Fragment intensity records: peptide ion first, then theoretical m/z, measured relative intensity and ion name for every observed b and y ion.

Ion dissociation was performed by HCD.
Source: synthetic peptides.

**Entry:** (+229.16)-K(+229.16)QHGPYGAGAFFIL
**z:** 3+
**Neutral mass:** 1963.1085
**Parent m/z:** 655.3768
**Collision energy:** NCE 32
m/z;Height;assignment
132.102;3;y(1)
245.186;13;y(2)
426.776;2;b(3)++
455.287;4;b(4)++
585.345;5;b(6)++
587.428;1;b(1)
613.856;5;b(7)++
677.885;25;b(9)++
713.404;100;b(10)++
715.487;1;b(2)
786.938;94;b(11)++
852.546;3;b(3)
860.472;27;b(12)++
909.567;1;b(4)
917.014;1;b(13)++

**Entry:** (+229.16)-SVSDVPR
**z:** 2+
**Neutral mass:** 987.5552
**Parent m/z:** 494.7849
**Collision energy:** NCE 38
m/z;Height;assignment
175.119;39;y(1)
272.172;19;y(2)
317.202;8;b(1)
371.240;69;y(3)
416.271;4;b(2)
573.299;3;y(5)
618.330;100;b(4)
672.367;5;y(6)
717.398;17;b(5)

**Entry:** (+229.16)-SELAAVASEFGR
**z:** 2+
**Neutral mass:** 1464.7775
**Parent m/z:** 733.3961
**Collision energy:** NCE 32
m/z;Height;assignment
175.119;53;y(1)
232.140;9;y(2)
317.202;31;b(1)
379.209;60;y(3)
446.245;73;b(2)
454.235;1;y(9)++
508.251;6;y(4)
559.329;42;b(3)
595.283;11;y(5)
630.366;55;b(4)
666.321;20;y(6)
701.403;100;b(5)

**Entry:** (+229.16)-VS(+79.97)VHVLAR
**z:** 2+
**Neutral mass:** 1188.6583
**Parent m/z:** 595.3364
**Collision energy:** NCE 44
m/z;Height;assignment
175.119;100;y(1)
246.156;15;y(2)
298.187;2;y(5)++
329.239;30;b(1)
359.240;20;y(3)
366.686;16;b(4)++
416.220;2;b(5)++
458.309;17;y(4)
496.237;4;b(2)
595.367;23;y(5)
694.436;14;y(6)
732.364;4;b(4)

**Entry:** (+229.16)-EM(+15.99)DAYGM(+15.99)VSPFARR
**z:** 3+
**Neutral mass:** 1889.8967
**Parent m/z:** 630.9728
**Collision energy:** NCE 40
m/z;Height;assignment
166.114;2;y(2)++
175.119;100;y(1)
201.632;4;y(3)++
275.166;2;y(4)++
323.693;76;y(5)++
331.220;47;y(2)
359.213;33;b(1)
367.209;41;y(6)++
402.257;7;y(3)
416.743;20;y(7)++
506.248;6;b(2)
518.771;2;y(9)++
549.326;9;y(4)
621.275;55;b(3)
635.822;5;y(11)++
646.378;51;y(5)
692.312;46;b(4)
733.410;29;y(6)
832.479;9;y(7)
855.376;9;b(5)
912.397;38;b(6)
979.514;3;y(8)
1059.432;5;b(7)

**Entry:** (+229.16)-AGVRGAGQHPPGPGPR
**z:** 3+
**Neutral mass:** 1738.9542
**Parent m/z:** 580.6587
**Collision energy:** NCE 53
m/z;Height;assignment
175.119;100;y(1)
213.627;5;y(4)++
272.172;24;y(2)
301.207;29;b(1)
329.193;10;y(3)
358.229;47;b(2)
426.246;34;y(4)
457.297;22;b(3)
463.772;13;b(8)++
483.267;43;y(5)
564.289;6;y(12)++
580.320;90;y(6)
642.339;5;y(13)++
677.373;21;y(7)
798.478;21;b(7)
926.537;9;b(8)

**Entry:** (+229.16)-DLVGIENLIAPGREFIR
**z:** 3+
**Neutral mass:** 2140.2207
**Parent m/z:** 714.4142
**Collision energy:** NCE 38
m/z;Height;assignment
175.119;100;y(1)
288.203;5;y(2)
345.197;50;b(1)
360.711;2;y(5)++
389.222;1;y(6)++
435.271;23;y(3)
437.748;25;y(7)++
458.281;35;b(2)
473.267;15;y(8)++
529.809;8;y(9)++
557.350;42;b(3)
564.314;8;y(4)
586.351;6;y(10)++
614.371;71;b(4)
643.372;40;y(11)++
707.894;9;y(12)++
720.415;1;y(5)
727.455;65;b(5)
764.436;4;y(13)++
777.437;2;y(6)
789.464;7;b(13)++
792.946;29;y(14)++
842.481;22;y(15)++
853.986;11;b(14)++
856.498;54;b(6)
874.489;21;y(7)
899.023;43;y(16)++
927.520;22;b(15)++
945.526;14;y(8)
970.541;69;b(7)
984.062;19;b(16)++
1058.611;6;y(9)
1083.625;23;b(8)
1196.709;5;b(9)
1267.746;3;b(10)

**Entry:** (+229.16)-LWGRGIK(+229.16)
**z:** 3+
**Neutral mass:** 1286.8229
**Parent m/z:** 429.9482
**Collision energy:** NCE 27
m/z;Height;assignment
245.184;3;y(2)++
343.254;27;b(1)
351.745;4;y(4)++
371.732;44;b(4)++
376.276;100;y(1)
380.256;5;y(5)++
400.242;9;b(5)++
456.784;9;b(6)++
473.295;29;y(6)++
489.360;16;y(2)
529.334;22;b(2)
546.381;67;y(3)
586.355;22;b(3)

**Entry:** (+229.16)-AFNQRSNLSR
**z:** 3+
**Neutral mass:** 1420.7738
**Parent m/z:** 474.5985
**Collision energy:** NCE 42
m/z;Height;assignment
175.119;100;y(1)
262.151;22;y(2)
301.207;54;b(1)
375.235;18;y(3)
423.743;12;b(5)++
448.276;39;b(2)
467.259;3;b(6)++
489.278;18;y(4)
524.280;50;b(7)++
561.294;15;y(9)++
562.319;35;b(3)
576.310;49;y(5)
580.822;8;b(8)++
624.338;18;b(9)++
690.377;10;b(4)